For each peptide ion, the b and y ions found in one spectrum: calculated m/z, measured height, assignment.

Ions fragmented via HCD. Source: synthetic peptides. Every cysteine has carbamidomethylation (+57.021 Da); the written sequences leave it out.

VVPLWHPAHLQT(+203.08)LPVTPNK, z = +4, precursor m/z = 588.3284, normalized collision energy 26
[199.144, 999](b2) [296.197, 20](b3) [328.192, 110](y6²⁺) [358.208, 210](y3) [459.256, 90](y4) [639.859, 70](b11²⁺)
[655.377, 689](y6) [718.057, 989](y17³⁺) [732.419, 20](b6) [809.944, 70](y13²⁺) [878.473, 120](y14²⁺) [971.513, 90](y15²⁺)

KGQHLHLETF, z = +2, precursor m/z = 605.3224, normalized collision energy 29
[166.086, 220](y1) [186.124, 30](b2) [267.134, 460](y2) [314.182, 50](b3) [351.196, 200](b6²⁺) [396.177, 50](y3)
[407.738, 310](b7²⁺) [451.241, 120](b4) [472.259, 999](b8²⁺) [509.261, 50](y4) [522.783, 669](b9²⁺) [541.275, 60](y9²⁺)
[564.325, 230](b5) [646.320, 190](y5) [701.384, 310](b6) [759.404, 60](y6) [814.468, 280](b7) [896.462, 60](y7)
[943.511, 280](b8) [1024.521, 10](y8) [1044.558, 30](b9) [1081.542, 120](y9)

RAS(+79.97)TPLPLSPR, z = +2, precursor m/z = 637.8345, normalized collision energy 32
[175.119, 240](y1) [228.146, 430](b2) [272.172, 300](y2) [359.204, 170](y3) [395.144, 80](b3) [496.192, 90](b4)
[569.341, 539](y5) [682.425, 40](y6) [706.328, 320](b6) [779.477, 999](y7) [880.525, 829](y8) [916.465, 110](b8)

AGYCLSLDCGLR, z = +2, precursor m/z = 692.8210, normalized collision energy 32
[129.066, 10](b2) [175.119, 80](y1) [288.203, 10](y2) [292.129, 110](b3) [345.224, 40](y3) [452.160, 70](b4)
[505.255, 300](y4) [547.260, 30](y9²⁺) [565.244, 20](b5) [620.282, 220](y5) [733.366, 240](y6) [820.398, 999](y7)
[933.482, 569](y8) [1093.513, 270](y9) [1256.576, 10](y10)

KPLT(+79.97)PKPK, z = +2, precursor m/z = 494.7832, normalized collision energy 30
[147.113, 559](y1) [226.155, 809](b2) [244.166, 999](y2) [421.730, 190](b7²⁺) [430.736, 428](y7²⁺) [469.313, 630](y4)
[617.306, 178](b5) [650.327, 131](y5) [745.401, 167](b6) [763.411, 119](y6) [842.454, 143](b7) [860.464, 678](y7)

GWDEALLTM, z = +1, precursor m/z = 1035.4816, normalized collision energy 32
[150.058, 80](y1) [244.108, 869](b2) [251.106, 500](y2) [359.135, 999](b3) [488.178, 370](b4) [559.215, 859](b5)
[672.299, 629](b6) [785.383, 180](b7) [886.430, 50](b8)

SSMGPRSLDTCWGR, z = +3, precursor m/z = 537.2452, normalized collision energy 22
[175.071, 230](b2) [232.140, 40](y2) [289.629, 30](y4²⁺) [306.112, 20](b3) [340.153, 60](y5²⁺) [363.133, 50](b4)
[397.666, 10](y6²⁺) [408.705, 20](b8²⁺) [418.220, 120](y3) [466.219, 40](b9²⁺) [516.743, 30](b10²⁺) [578.250, 100](y4)
[596.758, 10](b11²⁺) [624.301, 310](y10²⁺) [652.812, 999](y11²⁺) [679.298, 90](y5) [718.332, 969](y12²⁺) [761.848, 110](y13²⁺)
[794.325, 70](y6) [816.403, 20](b8) [931.430, 30](b9) [1032.478, 10](b10)

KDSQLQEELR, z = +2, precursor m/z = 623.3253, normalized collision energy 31
[175.119, 166](y1) [244.129, 222](b2) [288.203, 500](y2) [331.161, 55](b3) [417.246, 111](y3) [546.288, 222](y4)
[572.304, 111](b5) [674.347, 500](y5) [787.431, 500](y6) [915.489, 222](y7) [958.448, 222](b8) [1002.521, 888](y8)
[1117.548, 999](y9)

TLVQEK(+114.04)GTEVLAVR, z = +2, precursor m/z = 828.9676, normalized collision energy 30
[175.119, 200](y1) [215.139, 629](b2) [274.187, 80](y2) [314.207, 140](b3) [345.224, 220](y3) [442.266, 70](b4)
[458.309, 170](y4) [543.817, 40](y9²⁺) [557.377, 140](y5) [571.309, 70](b5) [600.317, 20](b10²⁺) [608.338, 60](y10²⁺)
[672.367, 130](y11²⁺) [686.420, 120](y6) [721.902, 340](y12²⁺) [778.444, 40](y13²⁺) [787.467, 140](y7) [813.446, 90](b6)
[844.489, 999](y8) [1086.627, 519](y9) [1100.558, 110](b9) [1199.627, 100](b10) [1215.669, 539](y10) [1312.711, 30](b11)
[1343.728, 320](y11) [1442.796, 90](y12)

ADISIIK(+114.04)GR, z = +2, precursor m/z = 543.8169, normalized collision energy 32
[175.119, 30](y1) [187.071, 90](b2) [232.140, 130](y2) [294.185, 20](y4²⁺) [300.155, 90](b3) [350.727, 30](y5²⁺)
[387.187, 110](b4) [394.243, 20](y6²⁺) [450.785, 20](y7²⁺) [474.278, 270](y3) [500.271, 30](b5) [587.362, 739](y4)
[700.446, 380](y5) [787.478, 999](y6) [900.562, 100](y7) [1015.589, 10](y8)

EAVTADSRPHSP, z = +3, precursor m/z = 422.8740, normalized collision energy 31
[116.071, 909](y1) [201.087, 240](b2) [203.103, 679](y2) [340.162, 30](y3) [340.677, 380](y6²⁺) [398.191, 100](y7²⁺)
[433.709, 390](y8²⁺) [437.214, 70](y4) [484.233, 999](y9²⁺) [533.767, 80](y10²⁺) [680.347, 460](y6) [795.374, 629](y7)
[866.411, 380](y8) [967.459, 210](y9)

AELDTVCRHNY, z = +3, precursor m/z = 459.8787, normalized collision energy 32
[182.081, 589](y1) [201.087, 779](b2) [296.124, 200](y2) [375.161, 70](y5²⁺) [424.695, 180](y6²⁺) [433.183, 180](y3)
[475.219, 559](y7²⁺) [532.733, 619](y8²⁺) [589.284, 869](y4) [653.796, 110](y10²⁺) [749.315, 999](y5) [848.383, 400](y6)
[949.431, 440](y7) [1064.458, 400](y8)

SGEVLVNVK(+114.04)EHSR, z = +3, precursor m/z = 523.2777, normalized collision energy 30
[145.061, 290](b2) [175.119, 50](y1) [262.151, 80](y2) [274.103, 599](b3) [373.172, 150](b4) [385.699, 80](y5²⁺)
[399.210, 110](y3) [435.233, 130](y6²⁺) [486.256, 60](b5) [492.254, 529](y7²⁺) [528.253, 140](y4) [541.789, 819](y8²⁺)
[598.331, 999](y9²⁺) [647.865, 619](y10²⁺) [712.386, 160](y11²⁺) [740.897, 180](y12²⁺) [770.390, 240](y5) [869.459, 90](y6)
[983.502, 210](y7) [1082.570, 80](y8)

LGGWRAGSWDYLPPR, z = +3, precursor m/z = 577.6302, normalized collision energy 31
[171.113, 110](b2) [175.119, 150](y1) [185.116, 110](y3²⁺) [228.134, 110](b3) [241.658, 20](y4²⁺) [272.172, 70](y2)
[369.224, 999](y3) [482.309, 330](y4) [517.259, 10](y8²⁺) [543.759, 140](b10²⁺) [570.315, 30](b5) [625.291, 30](b11²⁺)
[641.352, 20](b6) [645.372, 300](y5) [659.339, 40](y11²⁺) [698.373, 30](b7) [760.399, 180](y6) [780.889, 240](y13²⁺)
[785.405, 100](b8) [809.400, 599](y14²⁺) [946.478, 10](y7) [971.485, 50](b9) [1086.512, 280](b10) [1249.575, 140](b11)
[1362.659, 20](b12)